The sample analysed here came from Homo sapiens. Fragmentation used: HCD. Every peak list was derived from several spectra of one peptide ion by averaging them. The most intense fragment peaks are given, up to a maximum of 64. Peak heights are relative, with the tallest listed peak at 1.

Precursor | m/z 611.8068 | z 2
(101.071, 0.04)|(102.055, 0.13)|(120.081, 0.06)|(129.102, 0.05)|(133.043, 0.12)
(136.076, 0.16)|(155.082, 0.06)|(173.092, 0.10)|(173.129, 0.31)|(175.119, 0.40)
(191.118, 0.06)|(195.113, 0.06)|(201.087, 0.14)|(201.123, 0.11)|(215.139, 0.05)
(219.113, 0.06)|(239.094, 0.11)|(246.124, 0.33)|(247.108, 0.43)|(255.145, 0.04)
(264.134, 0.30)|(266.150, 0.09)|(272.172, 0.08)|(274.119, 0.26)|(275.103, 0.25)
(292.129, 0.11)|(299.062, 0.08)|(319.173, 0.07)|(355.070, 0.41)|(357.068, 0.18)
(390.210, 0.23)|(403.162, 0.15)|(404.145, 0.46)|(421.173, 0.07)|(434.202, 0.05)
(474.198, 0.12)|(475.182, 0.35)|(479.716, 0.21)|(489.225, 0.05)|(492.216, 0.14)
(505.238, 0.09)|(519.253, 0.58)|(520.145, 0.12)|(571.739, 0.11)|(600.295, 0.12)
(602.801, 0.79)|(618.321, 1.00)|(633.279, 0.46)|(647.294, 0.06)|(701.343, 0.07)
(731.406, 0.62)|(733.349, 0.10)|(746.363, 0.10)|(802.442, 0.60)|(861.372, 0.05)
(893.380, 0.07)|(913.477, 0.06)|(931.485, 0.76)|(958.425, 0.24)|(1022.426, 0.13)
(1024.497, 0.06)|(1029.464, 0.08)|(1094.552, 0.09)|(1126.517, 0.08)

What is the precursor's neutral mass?
The neutral mass is 1221.599 Da, from (m/z − 1.00728) × 2.

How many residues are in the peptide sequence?
Number of residues: 10.

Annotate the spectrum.
175.119 is y1 | 390.210 is y3 | 519.253 is y4 | 618.321 is y5 | 731.406 is y6 | 802.442 is y7 | 931.485 is y8 | 1094.552 is y9 | 292.129 is b2 | 421.173 is b3 | 913.477 is y8-H2O | 274.119 is b2-H2O | 275.103 is b2-NH3 | 403.162 is b3-H2O | 404.145 is b3-NH3 | 474.198 is b4-H2O | 475.182 is b4-NH3 | 101.071 is a1 | 264.134 is a2 | 602.801 is precursor-H2O++ | 173.092 is int EA-CO | 201.087 is int EA | 102.055 is immonium E | 136.076 is immonium Y

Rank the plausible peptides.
{"QYEALVETNR": "high, 99%"}

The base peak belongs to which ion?
Assignment for m/z 618.321: y5, i.e. the last 5 residues (VETNR), charge 1+.

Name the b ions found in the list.
b2 and b3.

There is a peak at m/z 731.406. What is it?
The peak at m/z 731.406 is y6: the last 6 residues (LVETNR), charge 1+.